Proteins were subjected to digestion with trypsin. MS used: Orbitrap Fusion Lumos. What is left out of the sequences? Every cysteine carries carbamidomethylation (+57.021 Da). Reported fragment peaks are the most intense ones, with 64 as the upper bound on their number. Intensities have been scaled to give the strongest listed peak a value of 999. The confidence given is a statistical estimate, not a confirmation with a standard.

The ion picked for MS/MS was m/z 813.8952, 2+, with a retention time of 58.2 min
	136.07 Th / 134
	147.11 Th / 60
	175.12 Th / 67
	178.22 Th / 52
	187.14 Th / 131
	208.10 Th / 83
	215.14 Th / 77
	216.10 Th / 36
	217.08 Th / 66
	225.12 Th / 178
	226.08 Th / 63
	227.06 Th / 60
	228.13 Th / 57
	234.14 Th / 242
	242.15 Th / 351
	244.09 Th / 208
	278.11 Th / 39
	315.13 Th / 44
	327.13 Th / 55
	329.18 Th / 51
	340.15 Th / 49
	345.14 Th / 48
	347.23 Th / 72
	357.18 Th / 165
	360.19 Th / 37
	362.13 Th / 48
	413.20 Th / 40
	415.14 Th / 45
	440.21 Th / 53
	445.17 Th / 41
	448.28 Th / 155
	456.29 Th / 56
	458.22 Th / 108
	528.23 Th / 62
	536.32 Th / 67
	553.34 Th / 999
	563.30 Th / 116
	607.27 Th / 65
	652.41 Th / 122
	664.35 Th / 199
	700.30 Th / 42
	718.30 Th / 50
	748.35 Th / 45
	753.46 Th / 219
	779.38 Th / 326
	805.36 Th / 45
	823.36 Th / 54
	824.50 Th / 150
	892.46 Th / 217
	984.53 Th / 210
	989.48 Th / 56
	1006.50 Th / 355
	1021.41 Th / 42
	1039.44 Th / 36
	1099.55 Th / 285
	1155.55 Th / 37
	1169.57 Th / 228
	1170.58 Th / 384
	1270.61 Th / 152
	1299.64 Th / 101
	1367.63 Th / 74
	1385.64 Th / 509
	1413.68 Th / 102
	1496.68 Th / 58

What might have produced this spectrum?
1. LQDTYNLDTDTISK | 99%

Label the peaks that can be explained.
immonium Y (136.07), y1 (147.11), int(QD-CO) (216.10), int(DT) (217.08), b2-NH3 (225.12), int(NL) (228.13), y2 (234.14), b2 (242.15), int(QD) (244.09), int(YN) (278.11), int(QDT-H2O) (327.13), a3 (329.18), b3-NH3 (340.15), int(QDT) (345.14), y3 (347.23), b3 (357.18), b4-H2O (440.21), y4 (448.28), b4 (458.22), y5 (563.30), y6 (664.35), b6-NH3 (718.30), y13-H2O++ (748.35), y7 (779.38), y8 (892.46), y9-NH3 (989.48), y9 (1006.50), y10 (1169.57), y11 (1270.61), y12-H2O (1367.63), y12 (1385.64), y13-NH3 (1496.68)
Likely interfering peptide: TLNEADCATVPPAIR [z=2] - y1 (175.12), b2 (215.14), y4 (456.29), y5 (553.34), y6 (652.41), y7 (753.46), y8 (824.50), y9 (984.53), y10 (1099.55), y11 (1170.58), y12 (1299.64), y13 (1413.68)